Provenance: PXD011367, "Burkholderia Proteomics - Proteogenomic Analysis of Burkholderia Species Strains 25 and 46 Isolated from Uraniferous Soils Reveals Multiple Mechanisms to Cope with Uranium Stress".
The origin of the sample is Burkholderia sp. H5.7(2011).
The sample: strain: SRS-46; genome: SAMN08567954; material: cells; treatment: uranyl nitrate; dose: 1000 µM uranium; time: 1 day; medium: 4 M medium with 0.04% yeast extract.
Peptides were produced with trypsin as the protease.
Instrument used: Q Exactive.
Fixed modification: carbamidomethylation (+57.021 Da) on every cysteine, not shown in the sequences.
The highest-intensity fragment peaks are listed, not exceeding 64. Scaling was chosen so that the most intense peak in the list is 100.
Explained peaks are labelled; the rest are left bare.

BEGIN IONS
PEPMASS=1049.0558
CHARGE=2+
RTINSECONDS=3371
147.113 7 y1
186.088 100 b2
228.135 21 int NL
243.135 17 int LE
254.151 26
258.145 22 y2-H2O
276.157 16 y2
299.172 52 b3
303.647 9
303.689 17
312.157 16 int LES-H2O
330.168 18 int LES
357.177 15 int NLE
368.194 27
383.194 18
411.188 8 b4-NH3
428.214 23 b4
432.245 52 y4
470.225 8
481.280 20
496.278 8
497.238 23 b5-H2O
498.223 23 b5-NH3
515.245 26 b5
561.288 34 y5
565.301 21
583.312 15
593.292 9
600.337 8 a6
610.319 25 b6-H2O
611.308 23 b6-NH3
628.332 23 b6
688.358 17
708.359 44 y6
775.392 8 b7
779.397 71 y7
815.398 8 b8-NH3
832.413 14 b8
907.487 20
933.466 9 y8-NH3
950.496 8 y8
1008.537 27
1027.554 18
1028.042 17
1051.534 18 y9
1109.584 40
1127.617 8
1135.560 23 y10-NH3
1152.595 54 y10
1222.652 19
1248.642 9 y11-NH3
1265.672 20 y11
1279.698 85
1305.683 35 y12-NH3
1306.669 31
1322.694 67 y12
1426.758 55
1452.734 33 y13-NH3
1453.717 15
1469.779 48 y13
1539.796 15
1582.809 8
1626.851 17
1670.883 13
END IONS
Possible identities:
  ANLESLFGLTTK[+43.0058]AFEGVEK (very likely)
Modifications: carbamylation on K12
Formula: C94H149N23O31
Matched intensity: 64%
Bonds covered: 16 of 18
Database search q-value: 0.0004
Observed mass: 2096.097 Da